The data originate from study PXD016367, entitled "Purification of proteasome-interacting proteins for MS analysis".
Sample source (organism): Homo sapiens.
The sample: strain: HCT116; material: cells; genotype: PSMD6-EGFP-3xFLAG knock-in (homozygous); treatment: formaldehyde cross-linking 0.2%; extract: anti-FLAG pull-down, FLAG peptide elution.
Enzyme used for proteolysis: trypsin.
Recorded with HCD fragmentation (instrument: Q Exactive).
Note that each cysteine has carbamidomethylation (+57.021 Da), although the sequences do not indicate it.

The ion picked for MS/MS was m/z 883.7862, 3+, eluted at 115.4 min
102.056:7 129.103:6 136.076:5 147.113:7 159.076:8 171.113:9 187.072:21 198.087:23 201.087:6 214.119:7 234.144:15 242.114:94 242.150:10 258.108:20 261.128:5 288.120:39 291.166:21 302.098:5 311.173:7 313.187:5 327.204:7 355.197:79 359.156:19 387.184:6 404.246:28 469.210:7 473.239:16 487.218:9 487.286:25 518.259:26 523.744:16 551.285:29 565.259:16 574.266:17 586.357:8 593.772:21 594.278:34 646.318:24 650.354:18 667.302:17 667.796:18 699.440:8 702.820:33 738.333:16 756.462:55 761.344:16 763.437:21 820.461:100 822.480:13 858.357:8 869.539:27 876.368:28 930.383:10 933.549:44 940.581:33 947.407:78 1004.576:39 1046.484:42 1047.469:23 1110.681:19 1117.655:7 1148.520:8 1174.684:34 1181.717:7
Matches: {"[Delta:H(2)C(2)]-TNLYQDDAVTGEAAGLALGLVM[Oxidation]LGSK": 0.85}
Modifications: an acetaldehyde adduct on the N-terminus and oxidation on M22
Theoretical neutral mass: 2648.3367 Da
Mass error: +0.0 ppm
Share of listed intensity explained: 79%
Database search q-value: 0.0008
Protein's organism: Homo sapiens
Observed mass: 2648.337 Da
Order not shown by the fragments: T1-N2, T10-A14
Peak assignments: 102.056 (imm E), 129.103 (y(1)-H2O), 136.076 (imm Y), 147.113 (y(1)), 159.076 (int. TG), 171.113 (int. AV), 187.072 (int. DA), 201.087 (int. EA), 214.119 (a(2)), 234.144 (y(2)), 242.114 (b(2)), 242.150 (int. AGL), 258.108 (int. GEA), 261.128 (int. M[Oxidation]L), 288.120 (int. TGE), 291.166 (y(3)), 302.098 (int. DDA), 313.187 (int. AAGL), 327.204 (a(3)), 355.197 (b(3)), 359.156 (int. TGEA), 387.184 (int. DAVT), 404.246 (y(4)), 487.286 (y(5)-CH4SO), 518.259 (b(4)), 551.285 (y(5)), 586.357 (y(6)-CH4SO), 646.318 (b(5)), 650.354 (y(6)), 699.440 (y(7)-CH4SO), 756.462 (y(8)-CH4SO), 761.344 (b(6)), 763.437 (y(7)), 820.461 (y(8)), 858.357 (b(7)-H2O), 869.539 (y(9)-CH4SO), 876.368 (b(7)), 930.383 (b(8)-NH3), 933.549 (y(9)), 940.581 (y(10)-CH4SO), 947.407 (b(8)), 1004.576 (y(10)), 1046.484 (b(9)), 1110.681 (y(12)-CH4SO), 1117.655 (y(11)), 1174.684 (y(12)), 1181.717 (y(13)-CH4SO)